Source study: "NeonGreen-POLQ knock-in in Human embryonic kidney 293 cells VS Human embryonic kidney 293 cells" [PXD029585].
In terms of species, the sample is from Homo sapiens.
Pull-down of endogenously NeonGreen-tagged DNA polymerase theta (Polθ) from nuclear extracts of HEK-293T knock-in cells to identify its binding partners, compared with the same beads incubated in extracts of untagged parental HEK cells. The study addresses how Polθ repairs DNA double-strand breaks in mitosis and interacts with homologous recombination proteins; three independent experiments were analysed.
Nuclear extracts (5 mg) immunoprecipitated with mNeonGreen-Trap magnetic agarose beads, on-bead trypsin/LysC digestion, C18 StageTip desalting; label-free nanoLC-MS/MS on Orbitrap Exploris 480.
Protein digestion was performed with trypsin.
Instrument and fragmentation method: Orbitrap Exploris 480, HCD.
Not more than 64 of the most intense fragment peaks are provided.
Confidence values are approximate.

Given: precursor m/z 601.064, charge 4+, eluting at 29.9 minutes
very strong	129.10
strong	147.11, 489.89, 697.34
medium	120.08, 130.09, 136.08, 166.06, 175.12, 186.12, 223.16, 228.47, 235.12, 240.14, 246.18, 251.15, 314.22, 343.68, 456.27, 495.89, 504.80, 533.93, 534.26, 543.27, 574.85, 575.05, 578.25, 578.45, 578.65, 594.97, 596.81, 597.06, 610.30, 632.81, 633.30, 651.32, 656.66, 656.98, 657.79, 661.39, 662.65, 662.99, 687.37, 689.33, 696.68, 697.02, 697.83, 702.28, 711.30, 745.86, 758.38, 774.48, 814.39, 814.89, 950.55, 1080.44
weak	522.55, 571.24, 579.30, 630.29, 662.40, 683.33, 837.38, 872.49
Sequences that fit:
1. KGKPHGSRWDDEPHISASVAVK | very strong
Modifications: none
Chemical formula: C105H165N33O32
Matched intensity: 47%
Cleavages seen: 10 of 21
From protein: Zinc finger protein 638 (ZNF638, Q14966)
Residues: 96-117
Protein's organism: Homo sapiens
Neutral mass: 2400.227 Da
Fragment assignments:
129.10: y1-H2O
130.09: y1-NH3
147.11: y1
186.12: b2
246.18: y2
314.22: b3
456.27: y9++
504.80: y10++
543.27: b14+++
596.81: precursor-NH3++++
597.06: precursor-NH3++++ 13C
632.81: b11++
661.39: y7
662.65: b18+++
696.68: y19+++
697.02: y19+++ 13C
697.34: b12++
745.86: b13++
774.48: y8
814.39: b14++
814.89: b14++ 13C